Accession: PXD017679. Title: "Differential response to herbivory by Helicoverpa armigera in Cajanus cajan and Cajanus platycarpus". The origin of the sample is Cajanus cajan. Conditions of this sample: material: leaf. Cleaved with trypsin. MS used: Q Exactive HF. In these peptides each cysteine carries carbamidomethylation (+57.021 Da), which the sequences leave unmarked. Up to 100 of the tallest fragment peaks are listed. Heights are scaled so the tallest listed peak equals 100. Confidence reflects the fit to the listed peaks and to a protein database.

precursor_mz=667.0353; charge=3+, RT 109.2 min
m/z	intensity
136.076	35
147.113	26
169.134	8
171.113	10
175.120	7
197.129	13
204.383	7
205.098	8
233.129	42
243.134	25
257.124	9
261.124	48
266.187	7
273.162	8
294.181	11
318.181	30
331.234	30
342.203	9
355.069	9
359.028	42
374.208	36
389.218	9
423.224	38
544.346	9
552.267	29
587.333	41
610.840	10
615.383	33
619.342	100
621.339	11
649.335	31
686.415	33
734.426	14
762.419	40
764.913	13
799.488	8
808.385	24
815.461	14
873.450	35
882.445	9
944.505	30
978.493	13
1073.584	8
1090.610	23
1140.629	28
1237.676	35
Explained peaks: 147.113 is y1, 331.234 is y3, 544.346 is y5, 615.383 is y6, 686.415 is y7, 815.461 is y8, 944.505 is y9, 1140.629 is y11, 1237.676 is y12, 619.342 is y12^2+, 171.113 is b2, 318.181 is b3, 389.218 is b4, 649.335 is b6, 762.419 is b7, 621.339 is a6, 734.426 is a7, 169.134 is int. PV-CO, 197.129 is int. PV, 205.098 is int. GF, 233.129 is int. PY-CO, 257.124 is int. AAN, 261.124 is int. PY, 294.181 is int. PPV, 374.208 is int. PYL, 423.224 is int. PPVE, 552.267 is int. PPVEE, 136.076 is immonium Y
Assignment: LGFAPYLPPVEEAANVALK
Confidence: very high
Molecular formula: C95H147N21O26 | Calculated mass: 1998.0826 Da | Precursor error: +0.7 ppm | Intensity explained: 72% | Source protein: Elongation factor 1-gamma (KK1_017791, A0A151T893) | Location: 82-100